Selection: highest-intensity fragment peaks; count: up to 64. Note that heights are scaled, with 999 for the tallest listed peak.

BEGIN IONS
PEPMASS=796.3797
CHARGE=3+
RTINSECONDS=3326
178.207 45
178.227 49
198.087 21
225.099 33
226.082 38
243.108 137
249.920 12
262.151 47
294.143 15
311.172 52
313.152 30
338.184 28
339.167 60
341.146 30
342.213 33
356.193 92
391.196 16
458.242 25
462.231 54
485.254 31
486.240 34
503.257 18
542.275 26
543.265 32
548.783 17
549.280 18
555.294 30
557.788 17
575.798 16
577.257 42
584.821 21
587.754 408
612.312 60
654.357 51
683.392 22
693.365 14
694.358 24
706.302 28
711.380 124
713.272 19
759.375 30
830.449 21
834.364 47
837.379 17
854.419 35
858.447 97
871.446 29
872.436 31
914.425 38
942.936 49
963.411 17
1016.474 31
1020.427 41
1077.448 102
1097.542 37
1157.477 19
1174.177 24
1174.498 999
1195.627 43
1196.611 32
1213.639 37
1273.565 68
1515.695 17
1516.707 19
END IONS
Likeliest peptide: QNIFGPSQK[GG]VPGGEQEDAESR
Match probability: 0.99
Backbone bonds with an ion: 16 of 20; From protein: E3 ubiquitin-protein ligase RNF213 (RNF213, Q63HN8); Location: 3020-3040; Species: Homo sapiens; Measured neutral mass: 2386.117 Da; Residues the ladder does not order: Q1-N2, P6-Q8, S20-R21
Ion assignments: y11 = 1174.498; y11^2 = 587.754; b2 = 243.108; y10 = 1077.448; b3 = 356.193; y12 = 1273.565; b3-17 = 339.167; y4 = 462.231; internal VPGG = 311.172; internal PSQK[GG]V = 654.357; y17^2 = 942.936; y2 = 262.151; y7 = 834.364; b10-18 = 1195.627; y5 = 577.257; y9 = 1020.427; y16^2 = 914.425; b2-17 = 226.082; b10 = 1213.639; b9-17 = 1097.542; b8-18 = 854.419; b4-17 = 486.240; b2-18 = 225.099; internal K[GG]V = 342.213; b5-17 = 543.265; b10-17 = 1196.611; b8 = 872.436; b4-18 = 485.254; y18^2 = 1016.474; internal PSQK[GG] = 555.294; internal PSQ = 313.152; internal PGGE = 341.146; b3-18 = 338.184; y6 = 706.302; b5-18 = 542.275; y11-17 = 1157.477; y13+i = 1516.707; b4 = 503.257; b9-17^2 = 549.280; b9^2 = 557.788; y8 = 963.411; b9-18^2 = 548.783; y13 = 1515.695; y3 = 391.196

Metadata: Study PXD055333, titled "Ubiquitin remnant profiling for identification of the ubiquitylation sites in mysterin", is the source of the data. Organism(s): Homo sapiens. Conditions of this sample: strain: HEK293T; material: cells; genotype: mysterin ATPase mutant (K2426A/K2775A) overexpression; extract: K-ε-GG ubiquitin remnant peptide enrichment. Protease used: trypsin. MS instrument: Orbitrap Fusion Lumos | fragmentation: HCD.